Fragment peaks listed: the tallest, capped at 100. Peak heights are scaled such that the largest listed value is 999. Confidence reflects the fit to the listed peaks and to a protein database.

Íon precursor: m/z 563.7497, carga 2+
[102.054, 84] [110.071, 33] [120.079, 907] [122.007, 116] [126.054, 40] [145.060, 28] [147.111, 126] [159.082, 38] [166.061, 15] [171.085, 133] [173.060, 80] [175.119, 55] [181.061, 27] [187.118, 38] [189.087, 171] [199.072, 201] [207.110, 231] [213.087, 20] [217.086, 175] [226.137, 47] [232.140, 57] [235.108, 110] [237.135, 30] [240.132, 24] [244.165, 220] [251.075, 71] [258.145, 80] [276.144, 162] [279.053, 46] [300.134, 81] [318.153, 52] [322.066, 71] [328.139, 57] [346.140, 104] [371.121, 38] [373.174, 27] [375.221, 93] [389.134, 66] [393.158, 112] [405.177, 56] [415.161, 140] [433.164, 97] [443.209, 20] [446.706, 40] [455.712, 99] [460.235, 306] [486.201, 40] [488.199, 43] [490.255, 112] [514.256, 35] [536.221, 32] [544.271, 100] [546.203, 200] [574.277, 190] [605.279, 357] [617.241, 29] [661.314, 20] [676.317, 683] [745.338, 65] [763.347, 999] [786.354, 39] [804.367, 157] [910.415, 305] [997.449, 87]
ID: ESFSADDVEK, 99%
Modified residues: none
Calculated monoisotopic mass: 1125.4826 Da
Precursor error: +2.0 ppm
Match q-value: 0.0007
Fragment matches: y1 (147.11) | y3 (375.22) | y4 (490.26) | y5 (605.28) | y6 (676.32) | y7 (763.35) | y8 (910.42) | y8^2 (455.71) | y9 (997.45) | y2-H2O (258.15) | y7-H2O (745.34) | y7-H2O^2 (373.17) | y8-H2O^2 (446.71) | b2-H2O (199.07) | b3-H2O (346.14) | a1 (102.05) | a2 (189.09) | SF internal (235.11) | SADD internal (389.13) | imm. F (120.08)

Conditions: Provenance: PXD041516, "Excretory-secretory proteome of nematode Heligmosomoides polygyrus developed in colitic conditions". Sampled organism(s): Heligmosomoides polygyrus bakeri. Sample details: material: excretory-secretory products; time: L4 stage (6 days post infection). Digestion was done with trypsin. The data come from LTQ Orbitrap Elite.